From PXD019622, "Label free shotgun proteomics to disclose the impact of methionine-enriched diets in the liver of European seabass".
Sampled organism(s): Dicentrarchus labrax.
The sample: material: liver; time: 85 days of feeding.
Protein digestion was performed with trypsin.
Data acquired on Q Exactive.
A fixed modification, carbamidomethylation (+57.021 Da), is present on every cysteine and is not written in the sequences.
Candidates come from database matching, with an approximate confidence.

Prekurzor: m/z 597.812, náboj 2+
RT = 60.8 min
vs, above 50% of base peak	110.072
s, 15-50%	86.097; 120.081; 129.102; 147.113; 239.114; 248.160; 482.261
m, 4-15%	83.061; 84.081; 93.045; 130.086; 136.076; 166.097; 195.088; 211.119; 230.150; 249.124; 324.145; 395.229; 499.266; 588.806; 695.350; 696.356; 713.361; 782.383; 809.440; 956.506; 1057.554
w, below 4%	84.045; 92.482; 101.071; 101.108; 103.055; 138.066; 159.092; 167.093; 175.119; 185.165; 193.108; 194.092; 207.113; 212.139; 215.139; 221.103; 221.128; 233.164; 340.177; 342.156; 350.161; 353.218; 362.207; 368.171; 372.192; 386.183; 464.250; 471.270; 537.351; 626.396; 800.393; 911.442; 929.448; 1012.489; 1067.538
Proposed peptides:
  HTFIVDSFTK (0.99)
Bonds covered: 8 of 9 | Organism: Dicentrarchus labrax
Labelled peaks: immonium K-NH3 = 84.081; immonium L/I = 86.097; immonium K = 101.108; immonium H = 110.072; immonium F = 120.081; y1-H2O = 129.102; y1-NH3 = 130.086; y1 = 147.113; a2 = 211.119; b2-H2O = 221.103; TF-CO internal = 221.128; y2-H2O = 230.150; b2 = 239.114; y2 = 248.160; TF internal = 249.124; TFI internal = 362.207; b3-H2O = 368.171; b3 = 386.183; y3 = 395.229; y4-H2O = 464.250; a4 = 471.270; y4 = 482.261; b4 = 499.266; prec-H2O 2+ = 588.806; b6-H2O = 695.350; y6 = 696.356; b6 = 713.361; b7-H2O = 782.383; b7 = 800.393; y7 = 809.440; b8-H2O = 929.448; y8 = 956.506; y9 = 1057.554